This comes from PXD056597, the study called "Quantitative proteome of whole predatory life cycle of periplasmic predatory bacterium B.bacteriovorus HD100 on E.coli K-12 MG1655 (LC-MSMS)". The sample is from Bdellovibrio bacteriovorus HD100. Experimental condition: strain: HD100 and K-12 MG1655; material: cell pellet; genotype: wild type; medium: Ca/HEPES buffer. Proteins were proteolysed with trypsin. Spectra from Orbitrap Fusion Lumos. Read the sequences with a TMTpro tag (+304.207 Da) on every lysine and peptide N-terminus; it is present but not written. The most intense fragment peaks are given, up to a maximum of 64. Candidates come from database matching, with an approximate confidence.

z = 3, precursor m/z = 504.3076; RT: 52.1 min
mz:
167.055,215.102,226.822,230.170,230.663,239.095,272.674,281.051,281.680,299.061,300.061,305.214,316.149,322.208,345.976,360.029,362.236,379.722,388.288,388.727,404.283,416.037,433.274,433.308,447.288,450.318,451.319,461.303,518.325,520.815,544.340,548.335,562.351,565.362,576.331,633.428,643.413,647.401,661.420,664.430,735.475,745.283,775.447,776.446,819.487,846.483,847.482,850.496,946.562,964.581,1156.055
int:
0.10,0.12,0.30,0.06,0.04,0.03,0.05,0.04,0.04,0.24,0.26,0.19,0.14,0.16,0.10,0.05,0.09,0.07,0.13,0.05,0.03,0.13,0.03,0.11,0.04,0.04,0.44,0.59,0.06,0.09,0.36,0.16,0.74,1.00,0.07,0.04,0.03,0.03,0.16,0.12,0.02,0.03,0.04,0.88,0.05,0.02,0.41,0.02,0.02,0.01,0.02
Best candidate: GVTVDAVNK
Confidence: very high
Modifications: only the fixed ones
Theoretical neutral mass: 1509.9012 Da
Protein's organism: Bdellovibrio bacteriovorus
Residues the ladder does not order: none
Fragment ions: int VD at 215.102, intact tag at 305.214, int TVD at 316.149, b1 at 362.236, a2 at 433.308, y1 at 451.319, b2 at 461.303, b3-H2O at 544.340, y2-NH3 at 548.335, b3 at 562.351, y2 at 565.362, a4 at 633.428, b4-H2O at 643.413, y3-NH3 at 647.401, b4 at 661.420, y3 at 664.430, b5 at 776.446, a6 at 819.487, b6 at 847.482, y5 at 850.496